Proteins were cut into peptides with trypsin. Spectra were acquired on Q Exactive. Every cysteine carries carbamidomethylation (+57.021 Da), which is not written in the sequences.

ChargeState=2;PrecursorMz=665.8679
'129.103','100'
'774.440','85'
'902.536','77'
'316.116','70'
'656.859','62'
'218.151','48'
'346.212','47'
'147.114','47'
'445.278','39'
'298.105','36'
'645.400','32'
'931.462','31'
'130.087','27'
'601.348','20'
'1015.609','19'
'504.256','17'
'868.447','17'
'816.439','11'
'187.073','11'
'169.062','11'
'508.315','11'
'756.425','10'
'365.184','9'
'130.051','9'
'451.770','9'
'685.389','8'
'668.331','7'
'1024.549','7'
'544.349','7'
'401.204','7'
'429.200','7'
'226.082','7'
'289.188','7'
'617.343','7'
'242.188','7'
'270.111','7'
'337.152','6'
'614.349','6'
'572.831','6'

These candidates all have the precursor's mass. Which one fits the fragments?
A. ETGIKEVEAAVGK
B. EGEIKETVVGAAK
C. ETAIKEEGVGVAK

Which one? B, EGEIKETVVGAAK.

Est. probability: 99%
Ions assigned: 129.103 y(1)-H2O | 774.440 y(8) | 902.536 y(9) | 316.116 b(3) | 656.859 prec-H2O++ | 218.151 y(2) | 346.212 y(4) | 147.114 y(1) | 445.278 y(5) | 298.105 b(3)-H2O | 645.400 y(7) | 130.087 y(1)-NH3 | 601.348 y(12)++ | 1015.609 y(10) | 868.447 b(8)-H2O | 187.073 b(2) | 169.062 b(2)-H2O | 508.315 y(10)++ | 756.425 y(8)-H2O | 451.770 y(9)++ | 668.331 b(6)-H2O | 1024.549 b(10)-H2O | 544.349 y(6) | 401.204 a(4) | 429.200 b(4) | 289.188 y(3) | 242.188 IK internal | 572.831 y(11)++